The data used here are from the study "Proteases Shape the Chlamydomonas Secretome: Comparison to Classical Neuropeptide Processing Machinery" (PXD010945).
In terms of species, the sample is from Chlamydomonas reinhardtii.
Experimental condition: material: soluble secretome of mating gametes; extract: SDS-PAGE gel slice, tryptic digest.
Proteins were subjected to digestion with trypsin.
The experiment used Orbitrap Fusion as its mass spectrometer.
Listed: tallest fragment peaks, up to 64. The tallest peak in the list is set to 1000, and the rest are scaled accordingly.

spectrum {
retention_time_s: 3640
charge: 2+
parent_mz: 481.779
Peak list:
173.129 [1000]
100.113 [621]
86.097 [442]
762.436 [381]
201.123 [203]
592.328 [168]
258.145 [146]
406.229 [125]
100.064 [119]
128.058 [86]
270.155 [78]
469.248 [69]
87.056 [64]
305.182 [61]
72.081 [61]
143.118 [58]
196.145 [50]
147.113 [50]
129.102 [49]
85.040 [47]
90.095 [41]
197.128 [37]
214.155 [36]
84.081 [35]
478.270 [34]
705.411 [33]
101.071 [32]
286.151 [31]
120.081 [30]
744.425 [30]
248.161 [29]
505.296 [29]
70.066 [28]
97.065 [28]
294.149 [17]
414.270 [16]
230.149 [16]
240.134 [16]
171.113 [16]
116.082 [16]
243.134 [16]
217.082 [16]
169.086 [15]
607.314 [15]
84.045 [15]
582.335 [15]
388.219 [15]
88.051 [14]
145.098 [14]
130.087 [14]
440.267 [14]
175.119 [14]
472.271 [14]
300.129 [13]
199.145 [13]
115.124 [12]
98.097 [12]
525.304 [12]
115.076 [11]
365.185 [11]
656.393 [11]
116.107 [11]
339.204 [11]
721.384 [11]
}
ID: SLGLSVTGTK (0.99)
Modifications: none | Molecular formula: C41H75N11O15 | Calculated mass: 961.5444 Da | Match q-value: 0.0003 | Protein: SAP domain-containing protein (CHLRE_03g204950v5, A0A2K3DZ41) | Protein's organism: Chlamydomonas reinhardtii
Fragment matches: 147.11: y1, 248.16: y2, 305.18: y3, 406.23: y4, 505.30: y5, 592.33: y6, 705.41: y7, 762.44: y8, 201.12: b2, 258.15: b3, 129.10: y1-H2O, 130.09: y1-NH3, 388.22: y4-H2O, 744.43: y8-H2O, 240.13: b3-H2O, 173.13: a2, 230.15: a3, 143.12: internal-LG-CO, 171.11: internal-LG, 72.08: immonium V, 84.08: immonium K-NH3, 86.10: immonium L/I